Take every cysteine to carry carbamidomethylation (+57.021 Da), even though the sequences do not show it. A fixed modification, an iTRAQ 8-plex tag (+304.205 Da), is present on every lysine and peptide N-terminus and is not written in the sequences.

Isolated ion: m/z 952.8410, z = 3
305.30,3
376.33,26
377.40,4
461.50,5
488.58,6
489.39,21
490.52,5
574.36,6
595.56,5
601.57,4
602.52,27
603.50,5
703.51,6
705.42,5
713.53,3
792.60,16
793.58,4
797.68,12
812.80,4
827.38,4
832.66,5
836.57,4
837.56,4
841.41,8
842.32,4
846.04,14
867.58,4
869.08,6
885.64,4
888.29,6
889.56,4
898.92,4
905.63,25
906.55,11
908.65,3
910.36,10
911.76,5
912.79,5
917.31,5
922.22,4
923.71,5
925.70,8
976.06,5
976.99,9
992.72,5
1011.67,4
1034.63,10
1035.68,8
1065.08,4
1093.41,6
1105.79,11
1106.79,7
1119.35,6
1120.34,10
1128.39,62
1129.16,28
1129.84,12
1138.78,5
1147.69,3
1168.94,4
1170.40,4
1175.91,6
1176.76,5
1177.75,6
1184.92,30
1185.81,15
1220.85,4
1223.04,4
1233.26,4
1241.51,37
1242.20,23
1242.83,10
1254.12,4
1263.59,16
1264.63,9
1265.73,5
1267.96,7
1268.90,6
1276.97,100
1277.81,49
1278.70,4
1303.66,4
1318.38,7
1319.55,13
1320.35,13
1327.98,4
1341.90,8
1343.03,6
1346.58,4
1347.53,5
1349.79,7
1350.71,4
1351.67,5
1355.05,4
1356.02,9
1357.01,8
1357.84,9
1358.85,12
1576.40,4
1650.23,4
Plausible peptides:
- ALLPLLLESSTESAAEISSNSLER and a sodium ion in place of a proton (+21.982 Da), position not fixed by the fragments [very likely, 90%]
Measured neutral mass: 2855.501 Da
Fragment ions: 705.42 [y6] | 792.60 [y7] | 905.63 [y8] | 1034.63 [y9] | 1105.79 [y10] | 1263.59 [y12] | 910.36 [y17^2] | 1128.39 [y21^2] | 1184.92 [y22^2] | 1241.51 [y23^2] | 376.33 [b1] | 489.39 [b2] | 602.52 [b3] | 812.80 [b5] | 925.70 [b6] | 1276.97 [b9] | 797.68 [b12^2] | 841.41 [b13^2] | 976.99 [b16^2] | 1120.34 [b19^2] | 1220.85 [b21^2] | 1341.90 [b23^2] | 461.50 [a2] | 377.40 [b1 isotope] | 490.52 [b2 isotope] | 603.50 [b3 isotope] | 793.58 [y7 isotope] | 906.55 [y8 isotope] | 1035.68 [y9 isotope] | 1106.79 [y10 isotope] | 1264.63 [y12 isotope] | 1277.81 [b9 isotope]

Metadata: Sample organism: Rattus rattus. Sample details: material: INS-1E insulinoma cells; strain: INS-1E. Cleaved with trypsin. Instrument = LTQ Orbitrap Velos; fragmentation = CID. Fragment m/z values are accurate only to about 0.5.